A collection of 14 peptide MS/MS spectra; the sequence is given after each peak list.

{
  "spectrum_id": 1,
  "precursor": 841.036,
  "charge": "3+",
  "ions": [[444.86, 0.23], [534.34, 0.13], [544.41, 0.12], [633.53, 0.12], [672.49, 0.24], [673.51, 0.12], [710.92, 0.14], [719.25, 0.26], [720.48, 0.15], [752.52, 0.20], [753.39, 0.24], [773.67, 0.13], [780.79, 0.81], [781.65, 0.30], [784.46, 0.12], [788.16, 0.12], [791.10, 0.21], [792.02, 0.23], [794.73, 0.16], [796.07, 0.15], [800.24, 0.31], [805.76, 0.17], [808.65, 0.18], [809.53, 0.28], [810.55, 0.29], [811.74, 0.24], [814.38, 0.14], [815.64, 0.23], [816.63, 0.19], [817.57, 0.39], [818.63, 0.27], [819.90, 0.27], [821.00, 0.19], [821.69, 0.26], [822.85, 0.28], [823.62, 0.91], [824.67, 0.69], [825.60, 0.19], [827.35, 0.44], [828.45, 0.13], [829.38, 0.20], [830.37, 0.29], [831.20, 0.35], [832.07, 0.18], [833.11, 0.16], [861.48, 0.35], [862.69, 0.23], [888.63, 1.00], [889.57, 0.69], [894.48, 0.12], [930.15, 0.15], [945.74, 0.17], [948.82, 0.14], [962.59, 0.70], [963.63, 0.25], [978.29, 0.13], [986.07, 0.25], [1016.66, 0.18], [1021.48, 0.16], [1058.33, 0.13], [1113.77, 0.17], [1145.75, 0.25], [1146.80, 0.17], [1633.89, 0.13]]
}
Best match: SPTEESTETPSTEEQPASVEEEK
Estimated confidence: very high
Monoisotopic mass: 2520.0875 Da
Organism: Selaginella moellendorffii
Explained peaks: 534.34 y4, 633.53 y5 +V, 888.63 y8 +PAS, 444.86 y8 2+, 1016.66 y9 +Q, 1145.75 y10 +E, 780.79 y14 2+, 831.20 y15 2+ +T, 544.41 b5, 861.48 b8 +STE, 962.59 b9 +T, 753.39 b14 2+, 1633.89 b15 +Q, 817.57 b15 2+, 808.65 b15-H2O 2+, 889.57 y8 isotope, 963.63 b9 isotope, 1146.80 y10 isotope

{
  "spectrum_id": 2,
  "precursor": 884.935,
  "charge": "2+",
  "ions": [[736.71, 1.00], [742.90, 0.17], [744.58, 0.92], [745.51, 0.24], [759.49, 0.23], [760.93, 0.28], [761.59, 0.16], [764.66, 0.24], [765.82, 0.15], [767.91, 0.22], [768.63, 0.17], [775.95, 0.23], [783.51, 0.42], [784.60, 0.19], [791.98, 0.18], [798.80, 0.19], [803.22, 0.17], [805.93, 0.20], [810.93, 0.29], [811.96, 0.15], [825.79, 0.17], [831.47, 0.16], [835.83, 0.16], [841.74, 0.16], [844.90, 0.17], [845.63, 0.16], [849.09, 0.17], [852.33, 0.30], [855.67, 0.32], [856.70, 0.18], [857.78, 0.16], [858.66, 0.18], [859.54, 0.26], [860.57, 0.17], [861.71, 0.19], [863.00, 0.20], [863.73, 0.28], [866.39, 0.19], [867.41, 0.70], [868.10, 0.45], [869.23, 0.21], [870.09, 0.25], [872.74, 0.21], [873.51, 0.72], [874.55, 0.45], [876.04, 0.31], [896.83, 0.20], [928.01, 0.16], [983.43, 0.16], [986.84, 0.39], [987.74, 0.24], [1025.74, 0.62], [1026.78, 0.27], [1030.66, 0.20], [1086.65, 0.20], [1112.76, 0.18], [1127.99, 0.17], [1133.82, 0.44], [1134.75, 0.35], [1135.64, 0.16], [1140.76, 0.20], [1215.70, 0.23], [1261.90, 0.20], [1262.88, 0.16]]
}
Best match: GFGFVQFIEPGDAADAK
Estimated confidence: high
Monoisotopic mass: 1767.8468 Da
Organism: Selaginella moellendorffii
Explained peaks: 744.58 y8, 873.51 y9 +E, 986.84 y10 +I, 1133.82 y11 +F, 1261.90 y12 +Q, 783.51 b7, 1025.74 b9 +IE, 876.04 parent-H2O 2+, 745.51 y8 isotope, 784.60 b7 isotope, 874.55 y9 isotope, 987.74 y10 isotope, 1026.78 b9 isotope, 1134.75 y11 isotope, 1262.88 y12 isotope

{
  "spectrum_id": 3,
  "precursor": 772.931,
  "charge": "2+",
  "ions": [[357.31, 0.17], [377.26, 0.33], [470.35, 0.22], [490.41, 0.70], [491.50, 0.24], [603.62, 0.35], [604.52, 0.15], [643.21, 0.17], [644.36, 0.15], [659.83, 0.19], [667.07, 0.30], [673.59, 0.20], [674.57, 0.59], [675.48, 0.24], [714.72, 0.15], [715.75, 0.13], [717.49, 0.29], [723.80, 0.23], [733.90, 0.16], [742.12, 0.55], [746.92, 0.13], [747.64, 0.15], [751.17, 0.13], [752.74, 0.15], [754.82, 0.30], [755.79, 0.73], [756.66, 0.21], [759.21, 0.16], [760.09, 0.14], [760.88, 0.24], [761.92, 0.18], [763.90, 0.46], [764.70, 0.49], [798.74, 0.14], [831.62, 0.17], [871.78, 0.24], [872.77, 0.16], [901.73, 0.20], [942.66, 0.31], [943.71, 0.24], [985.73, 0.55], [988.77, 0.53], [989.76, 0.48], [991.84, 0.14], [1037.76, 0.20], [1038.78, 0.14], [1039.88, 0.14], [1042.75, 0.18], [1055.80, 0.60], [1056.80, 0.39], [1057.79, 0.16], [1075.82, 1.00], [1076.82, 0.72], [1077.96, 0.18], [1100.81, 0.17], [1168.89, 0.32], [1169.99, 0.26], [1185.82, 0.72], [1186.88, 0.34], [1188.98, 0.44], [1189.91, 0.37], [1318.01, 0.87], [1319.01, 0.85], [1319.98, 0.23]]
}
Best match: VQELSSQVAILTEK
Estimated confidence: very high
Monoisotopic mass: 1543.8457 Da
Organism: Selaginella moellendorffii
Explained peaks: 377.26 y3 +TEK, 490.41 y4 +L, 603.62 y5 +I, 674.57 y6 +A, 901.73 y8 +QV, 988.77 y9 +S, 1075.82 y10 +S, 1188.98 y11 +L, 1318.01 y12 +E, 659.83 y12 2+, 723.80 y13 2+ +Q, 357.31 b3 +VQE, 470.35 b4 +L, 871.78 b8, 942.66 b9 +A, 1055.80 b10 +I, 1168.89 b11 +L, 1037.76 b10-H2O, 763.90 parent-H2O 2+, 491.50 y4 isotope, 604.52 y5 isotope, 675.48 y6 isotope, 872.77 b8 isotope, 1056.80 b10 isotope, 1076.82 y10 isotope, 1169.99 b11 isotope, 1189.91 y11 isotope, 1319.01 y12 isotope

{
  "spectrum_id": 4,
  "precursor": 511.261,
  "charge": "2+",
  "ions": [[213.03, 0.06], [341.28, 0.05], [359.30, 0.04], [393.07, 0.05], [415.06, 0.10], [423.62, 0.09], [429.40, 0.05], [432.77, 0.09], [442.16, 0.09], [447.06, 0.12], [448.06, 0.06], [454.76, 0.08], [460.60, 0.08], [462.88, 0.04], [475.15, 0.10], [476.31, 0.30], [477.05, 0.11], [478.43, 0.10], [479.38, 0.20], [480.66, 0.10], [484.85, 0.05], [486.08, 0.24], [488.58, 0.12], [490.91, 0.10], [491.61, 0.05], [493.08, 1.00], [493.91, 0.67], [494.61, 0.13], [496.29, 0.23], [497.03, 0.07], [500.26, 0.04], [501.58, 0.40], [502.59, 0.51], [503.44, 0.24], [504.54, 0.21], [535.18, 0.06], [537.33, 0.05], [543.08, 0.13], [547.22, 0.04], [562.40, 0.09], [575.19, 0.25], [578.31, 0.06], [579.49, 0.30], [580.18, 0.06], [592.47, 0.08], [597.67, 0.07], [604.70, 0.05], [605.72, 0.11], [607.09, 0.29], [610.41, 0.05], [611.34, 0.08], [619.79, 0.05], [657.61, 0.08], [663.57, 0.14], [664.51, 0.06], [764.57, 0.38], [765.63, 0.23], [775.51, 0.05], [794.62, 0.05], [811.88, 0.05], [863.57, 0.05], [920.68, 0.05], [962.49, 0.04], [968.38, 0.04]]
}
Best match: TGVTTDAQTK
Estimated confidence: very high
Monoisotopic mass: 1020.5088 Da
Explained peaks: 447.06 y4, 562.40 y5 +D, 663.57 y6 +T, 764.57 y7 +T, 863.57 y8 +V, 920.68 y9 +G, 575.19 b6, 429.40 y4-H2O, 341.28 b4-H2O, 442.16 b5-H2O, 502.59 parent-H2O 2+, 664.51 y6 isotope, 765.63 y7 isotope

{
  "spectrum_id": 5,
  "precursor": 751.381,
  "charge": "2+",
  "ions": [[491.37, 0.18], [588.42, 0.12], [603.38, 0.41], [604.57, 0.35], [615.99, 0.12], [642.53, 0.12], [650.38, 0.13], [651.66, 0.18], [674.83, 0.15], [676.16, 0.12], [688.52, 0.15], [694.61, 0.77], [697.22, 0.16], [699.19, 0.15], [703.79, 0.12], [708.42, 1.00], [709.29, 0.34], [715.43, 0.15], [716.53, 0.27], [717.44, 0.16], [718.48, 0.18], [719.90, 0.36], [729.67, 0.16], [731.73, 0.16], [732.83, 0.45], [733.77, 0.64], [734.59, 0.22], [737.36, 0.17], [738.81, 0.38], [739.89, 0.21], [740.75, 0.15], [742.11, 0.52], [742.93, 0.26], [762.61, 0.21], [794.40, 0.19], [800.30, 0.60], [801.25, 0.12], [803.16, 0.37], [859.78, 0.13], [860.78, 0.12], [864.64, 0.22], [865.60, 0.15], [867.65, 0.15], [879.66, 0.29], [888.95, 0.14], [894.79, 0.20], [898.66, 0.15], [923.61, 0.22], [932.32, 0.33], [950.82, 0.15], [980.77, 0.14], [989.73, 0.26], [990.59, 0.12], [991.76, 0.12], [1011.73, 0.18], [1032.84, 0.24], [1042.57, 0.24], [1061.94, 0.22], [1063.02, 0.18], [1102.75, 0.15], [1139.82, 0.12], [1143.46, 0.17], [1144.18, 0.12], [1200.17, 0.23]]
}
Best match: AEAQIEQQLQESK
Estimated confidence: very high
Monoisotopic mass: 1500.7420 Da
Explained peaks: 491.37 y4, 732.83 y6 +QL, 989.73 y8 +EQ, 1102.75 y9 +I, 651.66 y11 2+ +AQ, 642.53 b6, 898.66 b8 +QQ, 1011.73 b9 +L, 1139.82 b10 +Q, 742.11 parent-H2O 2+, 990.59 y8 isotope

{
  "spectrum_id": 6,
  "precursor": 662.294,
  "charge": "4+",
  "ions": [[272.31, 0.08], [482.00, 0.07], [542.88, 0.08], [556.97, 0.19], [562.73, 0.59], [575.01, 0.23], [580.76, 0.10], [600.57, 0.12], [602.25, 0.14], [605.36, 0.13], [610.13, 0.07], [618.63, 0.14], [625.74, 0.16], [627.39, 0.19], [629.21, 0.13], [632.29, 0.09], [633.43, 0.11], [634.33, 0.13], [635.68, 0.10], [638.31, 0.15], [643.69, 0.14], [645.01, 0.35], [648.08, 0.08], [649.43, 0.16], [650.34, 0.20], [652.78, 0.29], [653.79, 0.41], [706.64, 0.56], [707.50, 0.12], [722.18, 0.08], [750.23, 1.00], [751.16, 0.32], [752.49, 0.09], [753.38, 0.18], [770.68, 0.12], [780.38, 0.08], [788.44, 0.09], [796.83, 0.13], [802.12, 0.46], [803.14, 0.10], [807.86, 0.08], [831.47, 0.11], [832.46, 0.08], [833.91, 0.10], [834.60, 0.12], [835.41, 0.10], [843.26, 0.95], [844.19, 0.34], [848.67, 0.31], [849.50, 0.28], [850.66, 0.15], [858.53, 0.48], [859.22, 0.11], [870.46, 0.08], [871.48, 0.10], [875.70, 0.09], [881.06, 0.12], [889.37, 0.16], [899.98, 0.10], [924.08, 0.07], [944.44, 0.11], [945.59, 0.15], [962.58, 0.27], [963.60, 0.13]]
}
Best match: NEM(ox)DDDLLWSASDDLGHGFHTVR
Estimated confidence: high
Monoisotopic mass: 2645.1452 Da
Organism: Selaginella moellendorffii
Explained peaks: 627.39 y11 2+, 706.64 y13 2+ +AS, 750.23 y14 2+ +S, 843.26 y15 2+ +W, 562.73 y15 3+, 802.12 y21 3+, 653.79 b11 2+, 944.44 b8-H2O, 645.01 b11-H2O 2+

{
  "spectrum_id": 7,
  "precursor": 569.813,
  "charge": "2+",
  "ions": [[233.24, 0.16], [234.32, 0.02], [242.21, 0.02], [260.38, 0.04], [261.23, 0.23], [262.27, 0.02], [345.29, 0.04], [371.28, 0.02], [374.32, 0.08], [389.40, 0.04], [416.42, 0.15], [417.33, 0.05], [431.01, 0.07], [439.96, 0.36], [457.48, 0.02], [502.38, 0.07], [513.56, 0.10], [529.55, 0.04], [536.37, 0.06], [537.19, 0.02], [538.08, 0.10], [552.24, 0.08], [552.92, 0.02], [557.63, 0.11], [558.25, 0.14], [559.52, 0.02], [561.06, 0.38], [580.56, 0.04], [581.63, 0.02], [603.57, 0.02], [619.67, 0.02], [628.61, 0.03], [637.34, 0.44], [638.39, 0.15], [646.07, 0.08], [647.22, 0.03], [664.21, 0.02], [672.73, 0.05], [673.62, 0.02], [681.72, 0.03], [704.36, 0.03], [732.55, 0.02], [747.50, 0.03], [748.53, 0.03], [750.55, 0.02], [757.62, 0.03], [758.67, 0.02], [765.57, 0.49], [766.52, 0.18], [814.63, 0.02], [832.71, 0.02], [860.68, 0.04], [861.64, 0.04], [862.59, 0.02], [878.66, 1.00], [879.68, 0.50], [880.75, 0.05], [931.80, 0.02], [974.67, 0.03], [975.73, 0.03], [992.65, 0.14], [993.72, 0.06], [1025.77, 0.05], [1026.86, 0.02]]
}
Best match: LFIQTM(ox)EIK
Estimated confidence: very high
Monoisotopic mass: 1137.6104 Da
Explained peaks: 260.38 y2 +IK, 389.40 y3 +E, 536.37 y4 +M(ox), 637.34 y5 +T, 765.57 y6 +Q, 878.66 y7 +I, 439.96 y7 2+, 1025.77 y8 +F, 513.56 y8 2+, 261.23 b2 +LF, 374.32 b3 +I, 502.38 b4 +Q, 603.57 b5 +T, 750.55 b6 +M(ox), 992.65 b8 +EI, 242.21 y2-H2O, 747.50 y6-H2O, 748.53 y6-NH3, 860.68 y7-H2O, 732.55 b6-H2O, 974.67 b8-H2O, 233.24 a2, 561.06 parent-H2O 2+, 537.19 y4 isotope, 638.39 y5 isotope, 766.52 y6 isotope, 879.68 y7 isotope, 993.72 b8 isotope, 1026.86 y8 isotope

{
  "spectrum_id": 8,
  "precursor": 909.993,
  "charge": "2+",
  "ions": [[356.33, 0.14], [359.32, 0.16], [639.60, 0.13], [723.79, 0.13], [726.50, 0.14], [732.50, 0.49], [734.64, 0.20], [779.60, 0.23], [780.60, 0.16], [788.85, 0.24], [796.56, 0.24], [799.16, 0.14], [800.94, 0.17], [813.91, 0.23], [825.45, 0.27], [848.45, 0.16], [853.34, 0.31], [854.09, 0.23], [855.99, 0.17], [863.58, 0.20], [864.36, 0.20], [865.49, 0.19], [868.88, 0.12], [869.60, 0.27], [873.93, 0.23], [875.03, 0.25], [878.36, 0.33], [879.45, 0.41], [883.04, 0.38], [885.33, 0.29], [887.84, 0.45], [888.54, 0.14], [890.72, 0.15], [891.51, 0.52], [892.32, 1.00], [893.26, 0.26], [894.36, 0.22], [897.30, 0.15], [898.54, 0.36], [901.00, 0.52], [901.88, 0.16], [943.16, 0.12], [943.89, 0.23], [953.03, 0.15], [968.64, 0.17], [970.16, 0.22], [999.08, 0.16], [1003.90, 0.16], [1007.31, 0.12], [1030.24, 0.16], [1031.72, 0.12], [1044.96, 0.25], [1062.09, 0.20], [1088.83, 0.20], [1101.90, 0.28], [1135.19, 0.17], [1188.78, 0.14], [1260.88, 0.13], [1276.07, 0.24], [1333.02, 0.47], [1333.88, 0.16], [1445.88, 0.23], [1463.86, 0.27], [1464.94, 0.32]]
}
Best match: LPYLGSSGPGFALLEAAR
Estimated confidence: very high
Monoisotopic mass: 1817.9676 Da
Explained peaks: 890.72 y8, 1044.96 y10 +PG, 1101.90 y11 +G, 1188.78 y12 +S, 1276.07 y13 +S, 1333.02 y14 +G, 1445.88 y15 +L, 723.79 y15 2+, 1260.88 b13, 356.33 b3-H2O, 901.00 parent-H2O 2+, 1333.88 y14 isotope

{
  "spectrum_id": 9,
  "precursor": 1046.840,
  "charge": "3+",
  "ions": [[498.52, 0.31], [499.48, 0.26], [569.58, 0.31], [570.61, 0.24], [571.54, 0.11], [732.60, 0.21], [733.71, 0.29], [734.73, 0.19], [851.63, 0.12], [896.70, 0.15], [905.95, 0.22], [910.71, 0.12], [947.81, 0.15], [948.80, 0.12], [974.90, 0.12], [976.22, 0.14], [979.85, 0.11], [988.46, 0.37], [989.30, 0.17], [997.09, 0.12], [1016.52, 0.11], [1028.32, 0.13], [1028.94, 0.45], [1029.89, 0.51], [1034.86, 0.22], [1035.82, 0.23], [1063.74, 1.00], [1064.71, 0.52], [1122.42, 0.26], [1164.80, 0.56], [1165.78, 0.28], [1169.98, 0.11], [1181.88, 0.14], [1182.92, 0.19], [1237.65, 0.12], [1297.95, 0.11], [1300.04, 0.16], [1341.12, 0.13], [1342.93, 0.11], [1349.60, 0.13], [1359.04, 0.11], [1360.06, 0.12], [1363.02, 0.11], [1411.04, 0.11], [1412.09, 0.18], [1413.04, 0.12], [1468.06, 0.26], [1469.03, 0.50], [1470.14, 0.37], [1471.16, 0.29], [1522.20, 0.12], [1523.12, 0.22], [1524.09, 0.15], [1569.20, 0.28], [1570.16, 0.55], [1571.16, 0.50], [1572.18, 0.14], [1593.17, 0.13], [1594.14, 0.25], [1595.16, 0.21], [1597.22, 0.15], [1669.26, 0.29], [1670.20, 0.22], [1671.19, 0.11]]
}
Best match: AQEIVELLYETAHVSSGFTPDNASEFGAR
Estimated confidence: high
Monoisotopic mass: 3137.4942 Da
Explained peaks: 851.63 y8, 1063.74 y10 +PD, 1164.80 y11 +T, 976.22 y19 2+, 1122.42 y21 2+ +YE, 1300.04 y24 2+ +ELL, 1349.60 y25 2+ +V, 896.70 b8, 988.46 b18 2+, 1064.71 y10 isotope, 1165.78 y11 isotope

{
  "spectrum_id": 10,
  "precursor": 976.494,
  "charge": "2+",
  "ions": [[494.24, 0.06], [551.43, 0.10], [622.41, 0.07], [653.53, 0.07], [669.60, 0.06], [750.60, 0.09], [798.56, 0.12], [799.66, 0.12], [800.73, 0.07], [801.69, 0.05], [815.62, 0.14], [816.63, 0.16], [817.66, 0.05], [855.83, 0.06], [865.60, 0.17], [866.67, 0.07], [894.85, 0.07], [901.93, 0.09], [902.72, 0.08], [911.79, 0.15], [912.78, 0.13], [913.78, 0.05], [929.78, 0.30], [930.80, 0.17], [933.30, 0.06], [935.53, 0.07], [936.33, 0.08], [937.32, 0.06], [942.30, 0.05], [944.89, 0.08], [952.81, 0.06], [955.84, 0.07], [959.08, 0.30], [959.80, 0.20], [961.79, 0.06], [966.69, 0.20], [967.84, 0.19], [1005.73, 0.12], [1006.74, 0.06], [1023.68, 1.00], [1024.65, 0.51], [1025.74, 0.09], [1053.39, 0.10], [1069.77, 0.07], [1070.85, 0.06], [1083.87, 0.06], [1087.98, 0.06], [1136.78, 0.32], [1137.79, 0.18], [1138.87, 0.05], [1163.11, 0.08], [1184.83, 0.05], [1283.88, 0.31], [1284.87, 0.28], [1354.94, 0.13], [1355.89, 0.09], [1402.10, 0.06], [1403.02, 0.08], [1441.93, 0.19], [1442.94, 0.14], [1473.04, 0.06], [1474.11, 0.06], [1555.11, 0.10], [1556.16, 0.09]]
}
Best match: QVAVLSAFLGTDQAAM(ox)DAK
Estimated confidence: very high
Monoisotopic mass: 1950.9721 Da
Explained peaks: 551.43 y5, 622.41 y6 +A, 750.60 y7 +Q, 865.60 y8 +D, 966.69 y9 +T, 1023.68 y10 +G, 1136.78 y11 +L, 1283.88 y12 +F, 1354.94 y13 +A, 1441.93 y14 +S, 1555.11 y15 +L, 669.60 b7, 816.63 b8 +F, 929.78 b9 +L, 1087.98 b11 +GT, 1402.10 b14 +DQA, 1473.04 b15 +A, 1005.73 y10-H2O, 798.56 b8-H2O, 911.79 b9-H2O, 1069.77 b11-H2O, 1184.83 b12-H2O, 817.66 b8 isotope, 866.67 y8 isotope, 930.80 b9 isotope, 1024.65 y10 isotope, 1137.79 y11 isotope, 1284.87 y12 isotope, 1355.89 y13 isotope, 1442.94 y14 isotope, 1474.11 b15 isotope, 1556.16 y15 isotope

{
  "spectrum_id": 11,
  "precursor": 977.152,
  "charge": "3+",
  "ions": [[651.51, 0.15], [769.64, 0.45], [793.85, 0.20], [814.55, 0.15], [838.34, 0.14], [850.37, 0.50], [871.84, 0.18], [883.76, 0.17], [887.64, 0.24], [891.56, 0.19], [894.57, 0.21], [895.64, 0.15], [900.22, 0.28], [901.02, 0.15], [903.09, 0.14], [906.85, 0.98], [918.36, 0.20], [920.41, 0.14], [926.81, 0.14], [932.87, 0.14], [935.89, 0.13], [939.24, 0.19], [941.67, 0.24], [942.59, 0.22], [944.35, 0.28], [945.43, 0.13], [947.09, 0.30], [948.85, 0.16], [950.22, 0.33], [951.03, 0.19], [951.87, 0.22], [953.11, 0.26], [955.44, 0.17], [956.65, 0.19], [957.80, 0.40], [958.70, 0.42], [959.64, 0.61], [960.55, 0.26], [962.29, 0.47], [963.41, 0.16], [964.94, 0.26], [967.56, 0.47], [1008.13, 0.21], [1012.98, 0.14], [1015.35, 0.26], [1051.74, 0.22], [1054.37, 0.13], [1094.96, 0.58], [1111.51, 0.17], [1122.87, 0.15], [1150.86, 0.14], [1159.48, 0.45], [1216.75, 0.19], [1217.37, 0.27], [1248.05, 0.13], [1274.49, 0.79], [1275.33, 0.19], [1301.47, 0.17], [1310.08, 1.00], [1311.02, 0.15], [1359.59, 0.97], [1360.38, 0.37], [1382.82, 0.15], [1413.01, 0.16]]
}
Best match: LVVADDESSTDVLVQGDDEQIEQLRR
Estimated confidence: high
Monoisotopic mass: 2928.4312 Da
Organism: Selaginella moellendorffii
Explained peaks: 814.55 y6, 1301.47 y10, 651.51 y10 2+, 850.37 y14 2+, 1094.96 y19 2+, 1159.48 y20 2+ +E, 1216.75 y21 2+ +D, 1274.49 y22 2+ +D, 1310.08 y23 2+ +A, 1359.59 y24 2+ +V, 906.85 y24 3+

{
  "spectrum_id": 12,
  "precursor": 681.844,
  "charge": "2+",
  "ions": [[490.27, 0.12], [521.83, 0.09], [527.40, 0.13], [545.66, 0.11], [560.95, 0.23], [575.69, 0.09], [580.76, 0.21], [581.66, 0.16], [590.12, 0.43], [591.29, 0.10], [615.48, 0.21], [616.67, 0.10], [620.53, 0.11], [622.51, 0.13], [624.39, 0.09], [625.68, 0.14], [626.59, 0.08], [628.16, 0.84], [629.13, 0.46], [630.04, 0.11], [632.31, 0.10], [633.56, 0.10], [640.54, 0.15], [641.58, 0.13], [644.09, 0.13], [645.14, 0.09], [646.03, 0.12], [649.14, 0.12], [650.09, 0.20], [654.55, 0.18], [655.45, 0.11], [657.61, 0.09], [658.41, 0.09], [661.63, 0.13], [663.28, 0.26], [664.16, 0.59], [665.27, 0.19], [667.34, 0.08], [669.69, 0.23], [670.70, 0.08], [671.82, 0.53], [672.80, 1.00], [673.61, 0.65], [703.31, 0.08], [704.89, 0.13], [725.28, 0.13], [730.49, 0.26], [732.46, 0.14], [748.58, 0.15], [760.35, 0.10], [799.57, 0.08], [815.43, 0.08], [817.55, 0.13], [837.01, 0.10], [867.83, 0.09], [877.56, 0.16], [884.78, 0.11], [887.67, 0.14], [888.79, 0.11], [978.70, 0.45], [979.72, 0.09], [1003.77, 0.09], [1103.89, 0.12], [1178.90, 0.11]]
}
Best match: LASLTM(ox)DPEELK
Estimated confidence: very high
Monoisotopic mass: 1361.6748 Da
Explained peaks: 615.48 y5, 877.56 y7 +M(ox)D, 978.70 y8 +T, 590.12 y10 2+ +SL, 625.68 y11 2+ +A, 748.58 b7, 730.49 y6 or b7-H2O, 672.80 parent-H2O 2+, 616.67 y5 isotope, 979.72 y8 isotope

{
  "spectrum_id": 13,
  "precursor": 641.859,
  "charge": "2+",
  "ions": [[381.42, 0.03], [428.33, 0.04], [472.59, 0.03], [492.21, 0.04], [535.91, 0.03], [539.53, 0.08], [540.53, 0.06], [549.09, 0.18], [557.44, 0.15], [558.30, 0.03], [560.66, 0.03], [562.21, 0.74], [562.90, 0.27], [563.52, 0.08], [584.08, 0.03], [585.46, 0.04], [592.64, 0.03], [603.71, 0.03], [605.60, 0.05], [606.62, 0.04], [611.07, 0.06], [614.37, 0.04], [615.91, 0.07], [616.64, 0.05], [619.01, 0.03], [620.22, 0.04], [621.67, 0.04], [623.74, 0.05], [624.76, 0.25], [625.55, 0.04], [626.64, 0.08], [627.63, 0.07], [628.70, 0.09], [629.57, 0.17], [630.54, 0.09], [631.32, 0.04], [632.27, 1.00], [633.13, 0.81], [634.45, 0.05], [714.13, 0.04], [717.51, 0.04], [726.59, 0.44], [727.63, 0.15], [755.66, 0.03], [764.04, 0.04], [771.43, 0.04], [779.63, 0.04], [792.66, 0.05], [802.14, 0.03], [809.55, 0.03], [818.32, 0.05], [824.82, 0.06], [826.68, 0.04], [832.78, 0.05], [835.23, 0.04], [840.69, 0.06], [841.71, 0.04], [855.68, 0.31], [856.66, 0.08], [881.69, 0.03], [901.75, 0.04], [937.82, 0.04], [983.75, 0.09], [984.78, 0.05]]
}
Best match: VSLQEPNLNLR
Estimated confidence: very high
Monoisotopic mass: 1281.7041 Da
Organism: Selaginella moellendorffii
Explained peaks: 629.57 y5, 726.59 y6 +P, 855.68 y7 +E, 983.75 y8 +Q, 549.09 y9 2+ +L, 557.44 b5, 881.69 b8 +PNL, 539.53 b5-H2O, 558.30 b5 isotope, 630.54 y5 isotope, 727.63 y6 isotope, 856.66 y7 isotope, 984.78 y8 isotope

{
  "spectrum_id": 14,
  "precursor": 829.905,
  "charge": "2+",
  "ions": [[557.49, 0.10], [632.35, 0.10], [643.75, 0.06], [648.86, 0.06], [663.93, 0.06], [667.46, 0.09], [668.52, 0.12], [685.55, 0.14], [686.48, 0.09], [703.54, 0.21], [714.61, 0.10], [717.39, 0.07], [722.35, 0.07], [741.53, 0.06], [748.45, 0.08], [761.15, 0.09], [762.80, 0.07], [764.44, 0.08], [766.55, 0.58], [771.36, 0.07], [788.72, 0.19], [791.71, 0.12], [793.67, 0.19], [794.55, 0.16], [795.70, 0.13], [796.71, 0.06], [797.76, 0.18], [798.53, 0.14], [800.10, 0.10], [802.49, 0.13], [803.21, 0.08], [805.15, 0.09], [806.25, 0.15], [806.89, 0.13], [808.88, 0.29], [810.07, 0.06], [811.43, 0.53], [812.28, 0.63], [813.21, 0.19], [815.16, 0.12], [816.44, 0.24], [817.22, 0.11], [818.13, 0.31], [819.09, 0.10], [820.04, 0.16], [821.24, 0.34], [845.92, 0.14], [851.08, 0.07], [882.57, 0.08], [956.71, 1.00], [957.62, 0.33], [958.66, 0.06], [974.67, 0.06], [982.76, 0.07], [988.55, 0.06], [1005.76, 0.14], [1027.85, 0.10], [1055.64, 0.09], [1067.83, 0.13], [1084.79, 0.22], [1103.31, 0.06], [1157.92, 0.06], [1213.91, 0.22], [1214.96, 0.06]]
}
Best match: TGSSLEQPAGVEGGNQK
Estimated confidence: high
Monoisotopic mass: 1657.7907 Da
Explained peaks: 632.35 y6, 788.72 y8 +GV, 956.71 y10 +PA, 1084.79 y11 +Q, 703.54 b7, 1027.85 b11, 714.61 y7-NH3, 557.49 b6-H2O, 685.55 b7-H2O, 1213.91 y12 or b13, 821.24 parent-H2O 2+, 957.62 y10 isotope

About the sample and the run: Organism of origin: Selaginella moellendorffii. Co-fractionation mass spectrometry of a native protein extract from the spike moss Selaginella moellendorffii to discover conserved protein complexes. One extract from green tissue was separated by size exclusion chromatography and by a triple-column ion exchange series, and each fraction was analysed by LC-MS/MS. Proteolysis: trypsin. MS instrument: Orbitrap Fusion Lumos. Low-resolution MS/MS; allow 0.5 m/z on fragment masses.